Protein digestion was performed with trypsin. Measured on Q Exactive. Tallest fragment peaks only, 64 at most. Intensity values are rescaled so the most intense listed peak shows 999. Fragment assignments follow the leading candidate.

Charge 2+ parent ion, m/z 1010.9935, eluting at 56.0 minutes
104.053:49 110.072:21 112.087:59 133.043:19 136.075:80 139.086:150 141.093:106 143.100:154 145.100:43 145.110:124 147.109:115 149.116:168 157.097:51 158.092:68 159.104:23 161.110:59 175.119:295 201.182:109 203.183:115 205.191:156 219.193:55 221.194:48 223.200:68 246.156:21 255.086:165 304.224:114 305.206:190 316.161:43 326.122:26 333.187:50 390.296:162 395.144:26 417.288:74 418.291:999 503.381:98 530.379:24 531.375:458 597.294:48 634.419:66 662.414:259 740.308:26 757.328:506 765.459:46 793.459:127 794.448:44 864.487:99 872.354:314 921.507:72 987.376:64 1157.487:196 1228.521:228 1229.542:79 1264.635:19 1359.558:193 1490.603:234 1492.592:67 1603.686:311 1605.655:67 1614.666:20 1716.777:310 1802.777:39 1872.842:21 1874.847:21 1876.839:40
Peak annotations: 175.119 [y1]; 246.156 [y2]; 333.187 [y3]; 597.294 [y5]; 757.328 [y6]; 872.354 [y7]; 987.376 [y8]; 1157.487 [y10]; 1228.521 [y11]; 1359.558 [y12]; 1490.603 [y13]; 1603.686 [y14]; 418.291 [b1]; 531.375 [b2]; 662.414 [b3]; 793.459 [b4]; 864.487 [b5]; 921.507 [b6]; 1264.635 [b9]; 158.092 [y1-NH3]; 316.161 [y3-NH3]; 740.308 [y6-NH3]; 390.296 [a1]; 503.381 [a2]; 634.419 [a3]; 765.459 [a4]; 104.053 [immonium M]; 112.087 [immonium R-NH3]; 133.043 [immonium C(cam)]; 136.075 [immonium Y]
Rank 1: (itraq8)-LLMMAGIDDC(cam)YTSAR
Assignment confidence: very strong
PTMs: an iTRAQ 8-plex tag on the N-terminus and carbamidomethylation on C10; Chemical formula: C78[13C]7H141N22[15N]O27S3; Precursor mass error: -0.5 ppm; Explained intensity: 64%; Backbone bonds with an ion: 13 of 14; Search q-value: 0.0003